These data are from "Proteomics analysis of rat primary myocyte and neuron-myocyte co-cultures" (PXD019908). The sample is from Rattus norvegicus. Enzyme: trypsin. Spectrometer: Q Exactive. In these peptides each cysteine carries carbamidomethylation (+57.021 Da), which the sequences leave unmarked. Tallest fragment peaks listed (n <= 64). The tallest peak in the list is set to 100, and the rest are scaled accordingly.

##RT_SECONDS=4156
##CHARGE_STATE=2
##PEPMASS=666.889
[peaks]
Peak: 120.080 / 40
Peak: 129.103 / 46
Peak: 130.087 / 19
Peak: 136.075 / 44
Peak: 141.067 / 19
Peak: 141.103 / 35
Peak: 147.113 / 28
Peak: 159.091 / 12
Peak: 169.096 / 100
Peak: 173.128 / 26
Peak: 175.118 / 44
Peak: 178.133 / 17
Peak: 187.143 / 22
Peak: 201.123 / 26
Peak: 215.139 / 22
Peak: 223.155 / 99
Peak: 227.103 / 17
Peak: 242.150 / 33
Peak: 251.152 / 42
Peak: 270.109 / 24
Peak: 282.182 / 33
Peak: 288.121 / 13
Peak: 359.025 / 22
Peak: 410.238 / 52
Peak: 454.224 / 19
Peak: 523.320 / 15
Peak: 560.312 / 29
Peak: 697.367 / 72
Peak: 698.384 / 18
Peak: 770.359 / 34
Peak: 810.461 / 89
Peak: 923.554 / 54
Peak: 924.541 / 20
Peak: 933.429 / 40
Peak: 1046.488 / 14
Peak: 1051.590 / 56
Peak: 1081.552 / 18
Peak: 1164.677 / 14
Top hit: PAIQILHNTGLR - firm
Mods: none
Chemical formula: C59H101N19O16
Calculated mass: 1331.7674 Da
Backbone bonds with an ion: 7 of 11
From protein: Chondroitin sulfate proteoglycan 4 (Cspg4, Q00657)
Position in protein: 662-673
Taxon: Rattus norvegicus
Precursor neutral mass: 1331.763 Da
Annotation: 169.096 [b2], 810.461 [y7], 697.367 [y6], 1051.590 [y9], 923.554 [y8], 410.238 [b4], 175.118 [y1], 141.103 [a2], 282.182 [b3], 242.150 [int. IQ], 560.312 [y5], 523.320 [b5], 1164.677 [y10]